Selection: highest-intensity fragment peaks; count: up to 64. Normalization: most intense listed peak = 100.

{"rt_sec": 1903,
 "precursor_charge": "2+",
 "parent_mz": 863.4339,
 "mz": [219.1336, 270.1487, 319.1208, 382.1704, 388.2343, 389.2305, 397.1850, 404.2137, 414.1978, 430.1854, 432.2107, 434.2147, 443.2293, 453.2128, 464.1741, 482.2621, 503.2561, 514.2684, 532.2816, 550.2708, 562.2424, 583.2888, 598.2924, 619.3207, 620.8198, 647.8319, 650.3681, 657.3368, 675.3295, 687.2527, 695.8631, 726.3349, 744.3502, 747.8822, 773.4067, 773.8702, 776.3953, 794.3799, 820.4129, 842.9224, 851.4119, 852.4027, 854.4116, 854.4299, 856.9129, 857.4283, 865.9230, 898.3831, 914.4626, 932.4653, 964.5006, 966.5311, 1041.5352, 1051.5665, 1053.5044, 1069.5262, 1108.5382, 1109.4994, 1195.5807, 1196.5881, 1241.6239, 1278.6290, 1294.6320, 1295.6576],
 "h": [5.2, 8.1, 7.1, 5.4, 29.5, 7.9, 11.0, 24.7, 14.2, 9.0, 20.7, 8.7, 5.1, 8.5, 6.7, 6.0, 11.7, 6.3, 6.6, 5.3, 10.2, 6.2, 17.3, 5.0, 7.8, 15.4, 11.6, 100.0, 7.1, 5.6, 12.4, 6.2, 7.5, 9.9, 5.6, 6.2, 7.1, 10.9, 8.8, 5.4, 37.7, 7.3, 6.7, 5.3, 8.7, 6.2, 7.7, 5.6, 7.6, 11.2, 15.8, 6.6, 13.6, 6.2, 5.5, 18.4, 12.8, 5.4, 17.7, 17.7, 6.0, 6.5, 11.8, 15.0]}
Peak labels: 388.2343 [y4]; 503.2561 [y5]; 657.3368 [y7]; 794.3799 [y8]; 851.4119 [y9]; 964.5006 [y10]; 1108.5382 [y12]; 1195.5807 [y13]; 598.2924 [y13++]; 1294.6320 [y14]; 647.8319 [y14++]; 747.8822 [y16++]; 776.3953 [y17++]; 319.1208 [b4]; 432.2107 [b5]; 675.3295 [b8]; 932.4653 [b11]; 1069.5262 [b12]; 695.8631 [y15-NH3++]; 414.1978 [b5-H2O]; 744.3502 [b9-H2O]; 857.4283 [b10-H2O]; 914.4626 [b11-H2O]; 404.2137 [a5]; 1041.5352 [a12]; 854.4299 [precursor-H2O++]; 1196.5881 [y13 isotope]
Candidate: SSGSIVSGSLGHPGDAAAR (prob. 99%)
Modified residues: none
Chemical formula: C70H116N24O27
Calculated mass: 1724.8442 Da
Precursor error: +5.3 ppm
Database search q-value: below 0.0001
Source protein: PDZ domain-containing protein 2 (PDZD2, O15018)
Neutral mass: 1724.853 Da
Residues the ladder does not order: P13-G14, A16-R19

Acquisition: Sample organism: Homo sapiens. The digesting enzyme was trypsin. The experiment used timsTOF Pro as its mass spectrometer.